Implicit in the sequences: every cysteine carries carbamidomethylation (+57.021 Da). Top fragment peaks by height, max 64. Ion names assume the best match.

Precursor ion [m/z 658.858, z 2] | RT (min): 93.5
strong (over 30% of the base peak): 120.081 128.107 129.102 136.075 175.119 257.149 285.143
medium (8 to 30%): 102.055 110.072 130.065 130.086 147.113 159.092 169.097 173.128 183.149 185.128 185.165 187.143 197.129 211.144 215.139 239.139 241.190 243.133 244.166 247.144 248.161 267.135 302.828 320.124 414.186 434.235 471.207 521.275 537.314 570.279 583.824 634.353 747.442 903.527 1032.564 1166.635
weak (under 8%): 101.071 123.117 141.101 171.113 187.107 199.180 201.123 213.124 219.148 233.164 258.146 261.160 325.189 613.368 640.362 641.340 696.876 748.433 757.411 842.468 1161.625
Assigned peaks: 147.113 [y1 +K]; 248.161 [y2 +T]; 434.235 [y3 +W]; 521.275 [y4 +S]; 634.353 [y5 +L]; 747.442 [y6 +L]; 903.527 [y8 +GV]; 1032.564 [y9 +E]; 1161.625 [y10 +E]; 285.143 [b2 +[Acetyl]-LE]; 414.186 [b3 +E]; 471.207 [b4 +G]; 570.279 [b5 +V]; 129.102 [y1-H2O]; 130.086 [y1-NH3]; 267.135 [b2-H2O]; 128.107 [a1]; 257.149 [a2]; 102.055 [imm. E]; 159.092 [imm. W]
Peptide candidates:
- [Acetyl]-LEEGVLLSWTK (confidence 90%)
PTMs: acetylation on the N-terminus; Formula: C61H97N13O19; Share of listed intensity explained: 43%; Bond coverage: 10 of 10; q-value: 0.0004; From protein: Hexokinase HKDC1 (Hkdc1, Q91W97); Taxon: Mus musculus

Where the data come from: The sample was obtained from Mus musculus. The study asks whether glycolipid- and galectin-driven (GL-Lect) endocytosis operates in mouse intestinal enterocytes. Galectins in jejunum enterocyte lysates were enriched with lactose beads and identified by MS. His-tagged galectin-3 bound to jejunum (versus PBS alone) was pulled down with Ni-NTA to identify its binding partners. Conditions of this sample: strain: C57BL/6; material: jejunum enterocytes. Digestion enzyme: trypsin. The spectra were recorded with HCD fragmentation.